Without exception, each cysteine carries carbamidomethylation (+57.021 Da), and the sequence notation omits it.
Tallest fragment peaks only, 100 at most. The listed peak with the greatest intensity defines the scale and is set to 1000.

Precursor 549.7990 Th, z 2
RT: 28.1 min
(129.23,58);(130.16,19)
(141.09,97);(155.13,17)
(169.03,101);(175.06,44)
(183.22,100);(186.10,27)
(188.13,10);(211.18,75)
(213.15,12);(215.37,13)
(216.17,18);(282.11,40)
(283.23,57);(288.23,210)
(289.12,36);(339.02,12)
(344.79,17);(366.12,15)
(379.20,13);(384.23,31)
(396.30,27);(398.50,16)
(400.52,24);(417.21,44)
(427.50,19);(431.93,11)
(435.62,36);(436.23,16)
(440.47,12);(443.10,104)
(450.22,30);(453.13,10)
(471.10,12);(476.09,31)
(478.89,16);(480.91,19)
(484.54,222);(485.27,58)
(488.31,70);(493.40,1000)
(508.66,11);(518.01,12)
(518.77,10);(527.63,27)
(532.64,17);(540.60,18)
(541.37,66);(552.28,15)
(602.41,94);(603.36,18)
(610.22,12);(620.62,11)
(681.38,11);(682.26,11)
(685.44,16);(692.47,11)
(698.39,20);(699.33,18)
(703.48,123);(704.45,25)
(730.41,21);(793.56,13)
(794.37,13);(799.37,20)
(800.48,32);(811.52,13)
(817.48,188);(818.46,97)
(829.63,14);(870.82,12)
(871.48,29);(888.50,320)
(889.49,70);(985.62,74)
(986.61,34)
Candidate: LPANTNAELR
Probability: 99%
Alternatives: none
PTMs: none
Formula: C46H79N15O16
Theoretical neutral mass: 1097.5829 Da
Intensity explained: 68%
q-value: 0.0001
Order not shown by the fragments: none
Explained peaks: y9²⁺ 493.40 | y8 888.50 | y9-H2O²⁺ 484.54 | y2 288.23 | y7 817.48 | y6 703.48 | a2 183.22 | y7+i 818.46 | y5 602.41 | b2 211.18 | y9 985.62 | y4 488.31 | y8+i 889.49 | y3 417.21 | y1 175.06 | b3 282.11 | y9+i 986.61 | y7-NH3 800.48 | y8-NH3 871.48 | b4 396.30 | y6+i 704.45 | y5+i 603.36

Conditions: Species: Methylorubrum extorquens PA1. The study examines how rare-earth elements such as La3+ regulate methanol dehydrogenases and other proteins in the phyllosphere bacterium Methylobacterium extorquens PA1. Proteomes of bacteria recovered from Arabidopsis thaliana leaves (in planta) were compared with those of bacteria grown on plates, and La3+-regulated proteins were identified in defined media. Sample conditions: strain: PA1; material: bacterial cells; setting: in planta (Arabidopsis thaliana phyllosphere). Protease used: trypsin. Acquisition: HCD on Orbitrap Fusion. Expect fragment mass errors of up to 0.5 m/z.